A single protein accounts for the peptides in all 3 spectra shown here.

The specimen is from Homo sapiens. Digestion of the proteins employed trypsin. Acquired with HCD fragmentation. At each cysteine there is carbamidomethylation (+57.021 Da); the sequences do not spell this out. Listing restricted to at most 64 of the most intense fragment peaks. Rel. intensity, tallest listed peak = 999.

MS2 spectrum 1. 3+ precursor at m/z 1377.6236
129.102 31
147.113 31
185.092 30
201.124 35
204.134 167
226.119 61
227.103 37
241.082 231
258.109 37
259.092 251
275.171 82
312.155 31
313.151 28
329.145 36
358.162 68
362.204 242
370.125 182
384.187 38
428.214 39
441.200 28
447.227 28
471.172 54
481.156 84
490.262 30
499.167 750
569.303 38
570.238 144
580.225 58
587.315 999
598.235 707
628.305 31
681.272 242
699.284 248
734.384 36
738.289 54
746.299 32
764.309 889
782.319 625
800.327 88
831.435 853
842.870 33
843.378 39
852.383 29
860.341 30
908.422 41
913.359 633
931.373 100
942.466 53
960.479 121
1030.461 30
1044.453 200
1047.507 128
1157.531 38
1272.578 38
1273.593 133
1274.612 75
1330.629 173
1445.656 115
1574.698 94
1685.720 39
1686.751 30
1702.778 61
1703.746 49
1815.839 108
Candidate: [Gln->pyro-Glu]-QEEEVTTMILEDDSWVQEAVLQEDGPESEPFPQSAGK
Probability correct: 99%
Fragment annotation:
147.113,y1 +K
204.134,y2 +G
275.171,y3 +A
362.204,y4 +S
490.262,y5 +Q
587.315,y6 +P
734.384,y7 +F
831.435,y8 +P
960.479,y9 +E
1047.507,y10 +S
1330.629,y13 +GPE
1445.656,y14 +D
1574.698,y15 +E
1815.839,y17 +LQ
908.422,y17(2+)
241.082,b2 +[Gln->pyro-Glu]-QE
370.125,b3 +E
499.167,b4 +E
598.235,b5 +V
699.284,b6 +T
800.327,b7 +T
931.373,b8 +M
1044.453,b9 +I
1157.531,b10 +L
129.102,y1-H2O
569.303,y6-H2O
942.466,y9-H2O
628.305,y12-H2O(2+)
1685.720,y16-NH3
842.870,y16-H2O(2+)
481.156,b4-H2O
580.225,b5-H2O
681.272,b6-H2O
782.319,b7-H2O
913.359,b8-H2O
471.172,a4
570.238,a5
201.124,internal-VT
226.119,internal-PQ
227.103,internal-PE
258.109,internal-QE
259.092,internal-EE
313.151,internal-PQS
329.145,internal-QEA
358.162,internal-EEV
384.187,internal-PQSA
428.214,internal-VQEA
447.227,internal-TTMI
843.378,y16-H2O(2+) M+1

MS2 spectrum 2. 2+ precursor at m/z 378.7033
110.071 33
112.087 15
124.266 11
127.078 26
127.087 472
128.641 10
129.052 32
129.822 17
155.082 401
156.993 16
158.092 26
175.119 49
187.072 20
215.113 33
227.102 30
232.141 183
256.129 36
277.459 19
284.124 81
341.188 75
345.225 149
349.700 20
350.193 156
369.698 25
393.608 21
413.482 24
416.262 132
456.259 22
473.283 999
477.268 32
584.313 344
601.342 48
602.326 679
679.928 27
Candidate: GPQ[Deamidated]GALGR
Probability correct: 99%
Fragment annotation:
175.119,y1 +R
232.141,y2 +G
345.225,y3 +L
416.262,y4 +A
473.283,y5 +G
602.326,y6 +Q[Deamidated]
350.193,y7(2+) +P
155.082,b2 +GP
284.124,b3 +Q[Deamidated]
158.092,y1-NH3
215.113,y2-NH3
456.259,y5-NH3
127.087,a2
256.129,a3
369.698,parent-H2O(2+)
187.072,internal-Q[Deamidated]G
227.102,internal-PQ[Deamidated]
112.087,imm R-NH3

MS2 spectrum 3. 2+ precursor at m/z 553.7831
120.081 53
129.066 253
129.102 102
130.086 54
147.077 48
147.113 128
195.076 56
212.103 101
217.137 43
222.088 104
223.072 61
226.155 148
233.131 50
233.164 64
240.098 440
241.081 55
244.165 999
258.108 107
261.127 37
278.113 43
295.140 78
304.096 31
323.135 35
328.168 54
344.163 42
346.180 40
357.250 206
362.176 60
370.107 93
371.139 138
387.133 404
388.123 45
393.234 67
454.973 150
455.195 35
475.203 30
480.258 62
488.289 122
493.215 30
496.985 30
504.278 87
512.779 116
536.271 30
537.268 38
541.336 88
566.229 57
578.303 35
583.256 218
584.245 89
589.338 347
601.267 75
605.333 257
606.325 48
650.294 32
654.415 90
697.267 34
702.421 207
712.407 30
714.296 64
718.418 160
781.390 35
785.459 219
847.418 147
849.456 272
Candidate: EQM[Oxidation]LTMLPK
Probability correct: 98%
Fragment annotation:
147.113,y1 +K
244.165,y2 +P
357.250,y3 +L
488.289,y4 +M
589.338,y5 +T
702.421,y6 +L
849.456,y7 +M[Oxidation]
258.108,b2 +EQ
129.102,y1-H2O
130.086,y1-NH3
226.155,y2-H2O
785.459,y7-CH4SO
480.258,y8-H2O(2+)
240.098,b2-H2O
241.081,b2-NH3
387.133,b3-H2O
601.267,b5-H2O
233.131,internal-M[Oxidation]L-CO
261.127,internal-M[Oxidation]L
328.168,internal-LTM-H2O
344.163,internal-M[Oxidation]LT-H2O
346.180,internal-LTM
362.176,internal-M[Oxidation]LT
493.215,internal-M[Oxidation]LTM

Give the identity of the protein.
Zinc finger and SCAN domain-containing protein 2 (ZSCAN2, Q7Z7L9).

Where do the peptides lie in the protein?
QEEEVTTMILEDDSWVQEAVLQEDGPESEPFPQSAGK (26-62), GPQGALGR (72-79), EQMLTMLPK (96-104).

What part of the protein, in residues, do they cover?
9% of the sequence (54 out of 614 residues).